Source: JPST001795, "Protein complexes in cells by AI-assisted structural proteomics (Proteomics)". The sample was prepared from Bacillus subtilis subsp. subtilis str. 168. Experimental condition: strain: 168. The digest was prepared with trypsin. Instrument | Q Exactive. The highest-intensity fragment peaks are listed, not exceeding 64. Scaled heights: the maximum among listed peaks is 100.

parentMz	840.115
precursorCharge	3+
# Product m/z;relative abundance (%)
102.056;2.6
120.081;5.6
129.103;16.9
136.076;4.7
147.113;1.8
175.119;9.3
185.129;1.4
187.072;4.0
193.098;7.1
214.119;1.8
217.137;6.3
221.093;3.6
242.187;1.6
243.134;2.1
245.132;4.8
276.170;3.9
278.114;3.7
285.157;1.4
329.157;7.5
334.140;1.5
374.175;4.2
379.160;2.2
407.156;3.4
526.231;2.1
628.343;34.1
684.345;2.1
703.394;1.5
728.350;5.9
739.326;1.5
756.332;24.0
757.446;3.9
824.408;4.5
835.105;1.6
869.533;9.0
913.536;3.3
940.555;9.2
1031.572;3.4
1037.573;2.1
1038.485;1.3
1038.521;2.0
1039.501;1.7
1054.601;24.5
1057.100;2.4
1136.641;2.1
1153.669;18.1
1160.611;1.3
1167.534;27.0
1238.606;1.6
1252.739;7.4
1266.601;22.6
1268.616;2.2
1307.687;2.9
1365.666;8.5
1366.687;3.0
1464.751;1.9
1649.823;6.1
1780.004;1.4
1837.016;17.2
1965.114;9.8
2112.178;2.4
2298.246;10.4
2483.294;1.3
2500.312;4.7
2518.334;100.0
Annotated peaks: y1 +R (175.119) | y5 (628.343) | y8 +ALK (940.555) | y9 +N (1054.601) | y10 +V (1153.669) | y11 +V (1252.739) | y16 (1780.004) | y17 +G (1837.016) | y18 +K (1965.114) | y19 +F (2112.178) | y21 +GE (2298.246) | b2 +GY (221.093) | b3 +G (278.114) | b4 +E (407.156) | b10 (1038.485) | b11 +E (1167.534) | b12 +V (1266.601) | b13 +V (1365.666) | b14 +V (1464.751) | b16 +NA (1649.823) | y9-NH3 (1037.573) | y10-NH3 (1136.641) | a2 (193.098) | a4 (379.160) | a12 (1238.606) | p (2518.334) | int(LA) (185.129) | int(GE) (187.072) | int(VN) (214.119) | int(LK) (242.187) | int(FK) (276.170) | int(VNA) (285.157) | int(GEF) (334.140) | Imm-E (102.056) | Imm-F (120.081) | Imm-Y (136.076)
Candidate: GYGEFKGDLAEVVVNALKPIQDR, 0.99
Mods: none | Monoisotopic mass: 2517.3227 Da | Explained intensity: 74% | Bonds covered: 15 of 22 | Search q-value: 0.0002 | From protein: Tryptophan--tRNA ligase (trpS, P21656) | Location: 265-287 | Measured neutral mass: 2517.323 Da | Residues the ladder does not order: G1-Y2, D8-A10, L17-K18, P19-D22